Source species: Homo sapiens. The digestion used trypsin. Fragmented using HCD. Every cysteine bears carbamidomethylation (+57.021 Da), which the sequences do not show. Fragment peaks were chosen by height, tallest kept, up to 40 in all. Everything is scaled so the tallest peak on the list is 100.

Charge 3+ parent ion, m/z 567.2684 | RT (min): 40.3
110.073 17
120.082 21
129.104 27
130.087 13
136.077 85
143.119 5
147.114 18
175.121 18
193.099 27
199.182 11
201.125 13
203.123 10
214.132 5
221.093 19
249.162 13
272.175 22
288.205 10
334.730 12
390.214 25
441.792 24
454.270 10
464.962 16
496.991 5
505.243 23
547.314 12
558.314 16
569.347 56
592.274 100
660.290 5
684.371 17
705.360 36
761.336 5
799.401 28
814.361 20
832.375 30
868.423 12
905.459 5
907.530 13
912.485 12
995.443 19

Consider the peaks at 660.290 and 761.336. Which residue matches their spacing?
Taking the difference yields 101.046, in agreement with threonine (T), residue mass 101.048.

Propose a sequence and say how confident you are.
MVEHYTAYLSDNTR
Confidence: 0.99

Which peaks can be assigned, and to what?
175.121 (y1 +R), 390.214 (y3 +NT), 505.243 (y4 +D), 592.274 (y5 +S), 705.360 (y6 +L), 868.423 (y7 +Y), 660.290 (b5), 761.336 (b6 +T), 832.375 (b7 +A), 995.443 (b8 +Y), 814.361 (b7-H2O), 203.123 (a2), 201.125 (internal LS), 110.073 (H immonium), 136.077 (Y immonium)